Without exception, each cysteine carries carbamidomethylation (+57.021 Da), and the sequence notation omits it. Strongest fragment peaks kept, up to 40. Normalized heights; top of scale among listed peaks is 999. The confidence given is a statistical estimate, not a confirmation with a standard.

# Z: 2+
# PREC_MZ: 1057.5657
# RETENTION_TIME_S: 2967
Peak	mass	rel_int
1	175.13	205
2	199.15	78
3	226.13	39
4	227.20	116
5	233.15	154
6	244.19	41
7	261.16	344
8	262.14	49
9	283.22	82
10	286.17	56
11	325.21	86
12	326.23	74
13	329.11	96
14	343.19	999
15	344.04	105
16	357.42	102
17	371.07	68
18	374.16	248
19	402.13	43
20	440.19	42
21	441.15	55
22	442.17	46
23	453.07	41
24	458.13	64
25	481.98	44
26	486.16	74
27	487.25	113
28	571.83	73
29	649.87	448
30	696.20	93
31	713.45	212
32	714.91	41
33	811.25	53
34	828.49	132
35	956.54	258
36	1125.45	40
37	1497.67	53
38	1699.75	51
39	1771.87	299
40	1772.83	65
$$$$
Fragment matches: y1 +R = 175.13 | y3 +PA = 343.19 | y4 +D = 458.13 | y6 +VR = 713.45 | y7 +D = 828.49 | y10^2+ +AQD = 571.83 | y12^2+ +GV = 649.87 | b2 +FL = 261.16 | b3 +I = 374.16 | b4 +L = 487.25 | b16 = 1771.87 | y3-18 = 325.21 | y4-18 = 440.19 | y4-17 = 441.15 | y6-17 = 696.20 | y7-17 = 811.25 | y10-17 = 1125.45 | y14-17 = 1497.67 | b2-17 = 244.19 | a2 = 233.15 | b16 13C = 1772.83
First choice: FLILITDGVAQDDVRDPAR
ID confidence: 99%
Other possibilities: nothing close
PTMs: none
Elemental formula: C93H152N26O30
Mass error: +0.0 ppm
Intensity explained: 72%
Cleavages seen: 10 of 18
Protein: Collagen alpha-5(VI) chain (COL6A5, A8TX70)
Protein positions: 731-749
Species: Homo sapiens
Precursor neutral mass: 2113.117 Da
Order not shown by the fragments: F1-L2, I5-D7, G8-V9, A10-D12, V14-R15, P17-A18

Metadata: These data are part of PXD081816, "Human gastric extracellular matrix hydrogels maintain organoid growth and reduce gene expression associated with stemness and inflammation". Sample source (organism): Homo sapiens. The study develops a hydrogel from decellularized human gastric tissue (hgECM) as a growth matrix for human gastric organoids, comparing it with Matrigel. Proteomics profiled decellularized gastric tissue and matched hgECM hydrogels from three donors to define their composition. Sample conditions: clinical group: normal; extract: chloroform/methanol precipitated protein, tryptic digest. The protein sample was treated with trypsin for digestion. The instrument was Orbitrap Eclipse. MS2 resolution: low (0.5 m/z tolerance).